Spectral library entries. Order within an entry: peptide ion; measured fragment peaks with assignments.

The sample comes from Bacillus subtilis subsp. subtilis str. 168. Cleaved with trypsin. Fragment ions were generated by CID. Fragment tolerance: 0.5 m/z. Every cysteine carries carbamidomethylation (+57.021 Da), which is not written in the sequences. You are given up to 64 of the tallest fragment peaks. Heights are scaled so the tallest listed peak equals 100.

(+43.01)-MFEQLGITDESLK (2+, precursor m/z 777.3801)
(451.15, 11) = b(3)
(504.43, 7)
(579.30, 12) = b(4)
(591.38, 31) = y(5)
(601.81, 7)
(647.10, 10)
(648.36, 12)
(649.40, 9)
(652.62, 6)
(655.42, 5)
(673.62, 6)
(674.52, 9)
(690.62, 14) = y(12) 2+
(692.35, 95) = y(6) or b(5)
(708.48, 8)
(714.91, 6)
(723.91, 6)
(726.81, 6)
(734.49, 6)
(741.32, 6)
(746.90, 5)
(747.88, 6)
(749.37, 24) = b(6)
(755.61, 22)
(756.68, 10)
(757.58, 6)
(759.28, 27)
(760.58, 5)
(763.13, 15)
(765.88, 6)
(767.75, 5)
(768.66, 6)
(805.52, 8) = y(7)
(817.59, 6)
(832.82, 6)
(844.75, 7)
(847.60, 6)
(862.46, 100) = y(8)
(863.36, 7) = y(8) isotope
(866.65, 6)
(888.62, 12)
(902.26, 13)
(904.60, 19)
(905.59, 9)
(913.09, 8)
(921.13, 10)
(942.99, 9)
(944.72, 10)
(945.68, 10)
(960.36, 5)
(963.47, 9) = b(8)
(975.70, 16) = y(9)
(979.33, 7)
(980.30, 6)
(992.92, 6)
(998.92, 6)
(1001.54, 13)
(1024.14, 5)
(1026.48, 8)
(1049.63, 8)
(1051.61, 8)
(1052.72, 6)
(1062.76, 6)
(1103.68, 7) = y(10)
Confidence: 90%